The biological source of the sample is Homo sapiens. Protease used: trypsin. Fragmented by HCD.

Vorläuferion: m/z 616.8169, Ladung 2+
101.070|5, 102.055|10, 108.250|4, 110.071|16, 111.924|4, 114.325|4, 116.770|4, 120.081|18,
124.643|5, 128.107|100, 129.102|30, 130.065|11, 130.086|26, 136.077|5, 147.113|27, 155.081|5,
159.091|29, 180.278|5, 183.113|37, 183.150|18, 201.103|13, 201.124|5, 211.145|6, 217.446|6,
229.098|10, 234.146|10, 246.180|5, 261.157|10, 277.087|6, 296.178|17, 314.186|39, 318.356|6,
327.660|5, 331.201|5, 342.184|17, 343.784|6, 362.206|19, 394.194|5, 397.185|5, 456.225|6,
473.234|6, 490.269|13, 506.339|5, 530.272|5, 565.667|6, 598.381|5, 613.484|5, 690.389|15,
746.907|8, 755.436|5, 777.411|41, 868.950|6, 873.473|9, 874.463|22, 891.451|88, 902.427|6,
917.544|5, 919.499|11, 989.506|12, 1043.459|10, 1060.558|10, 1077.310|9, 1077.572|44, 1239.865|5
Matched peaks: 147.113 -> y1 +K, 261.157 -> y2 +N, 362.206 -> y3 +T, 490.269 -> y4 +Q, 690.389 -> y6 +SL, 777.411 -> y7 +S, 891.451 -> y8 +N, 342.184 -> b2 +[+42.0106]-IW, 456.225 -> b3 +N, 129.102 -> y1-H2O, 130.086 -> y1-NH3, 473.234 -> y4-NH3, 530.272 -> y9-H2O 2+, 128.107 -> a1, 314.186 -> a2, 183.113 -> SL-H2O internal, 201.124 -> SL internal, 101.070 -> imm. Q, 159.091 -> imm. W
Best hit: [+42.0106]-IWNSSLQTNK
Conf.: firm, 99%
Calculated monoisotopic mass: 1231.6197 Da
Precursor error: -0.4 ppm
Cleavages seen: 7 of 9
From protein: Carnitine O-acetyltransferase (CRAT, P43155)
Species: Homo sapiens
Order taken from the database: I1-W2, S5-L6